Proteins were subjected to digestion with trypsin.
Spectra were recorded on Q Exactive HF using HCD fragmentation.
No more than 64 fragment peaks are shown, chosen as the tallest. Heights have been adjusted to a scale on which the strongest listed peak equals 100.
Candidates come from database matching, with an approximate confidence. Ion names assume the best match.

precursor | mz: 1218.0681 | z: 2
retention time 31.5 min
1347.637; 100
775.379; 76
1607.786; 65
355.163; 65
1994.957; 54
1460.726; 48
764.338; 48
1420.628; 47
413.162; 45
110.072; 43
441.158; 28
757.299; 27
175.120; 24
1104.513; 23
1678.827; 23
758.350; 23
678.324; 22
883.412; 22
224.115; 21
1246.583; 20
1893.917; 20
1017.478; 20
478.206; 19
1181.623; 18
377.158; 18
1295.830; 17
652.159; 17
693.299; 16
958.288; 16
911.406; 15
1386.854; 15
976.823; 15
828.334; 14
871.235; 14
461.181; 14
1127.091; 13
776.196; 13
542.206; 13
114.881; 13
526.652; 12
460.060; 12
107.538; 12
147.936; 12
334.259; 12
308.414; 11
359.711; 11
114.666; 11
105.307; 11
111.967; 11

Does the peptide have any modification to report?
Yes, as follows: acetylation on the N-terminus and oxidation on M1.

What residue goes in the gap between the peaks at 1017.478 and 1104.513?
Delta = 87.035; match: serine (S) (residue mass 87.032).

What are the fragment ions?
175.120 y1 +R
678.324 y5
775.379 y6 +P
1017.478 y9 +GGQ
1104.513 y10 +S
1246.583 y12 +AA
1347.637 y13 +T
1460.726 y14 +I
1607.786 y15 +F
1678.827 y16 +A
1893.917 y18 +SQ
1994.957 y19 +T
441.158 b3 +[+42.0106]-M[+15.9949]NH
542.206 b4 +T
757.299 b6 +SQ
828.334 b7 +A
758.350 y6-NH3
377.158 b3-CH4SO
478.206 b4-CH4SO
693.299 b6-CH4SO
764.338 b7-CH4SO
911.406 b8-CH4SO
413.162 a3
110.072 Imm-H

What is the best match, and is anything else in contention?
[+42.0106]-M[+15.9949]NHTSQAFITAASGGQPPNYER, probability 99%

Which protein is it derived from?
Interferon-induced transmembrane protein 3 (Ifitm3, Q9CQW9), residues 1 to 22.

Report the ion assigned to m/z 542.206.
The signal at m/z 542.206 corresponds to b4, namely the first 4 residues (MNHT), charge 1+.

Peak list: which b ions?
b3, b4, b6 and b7.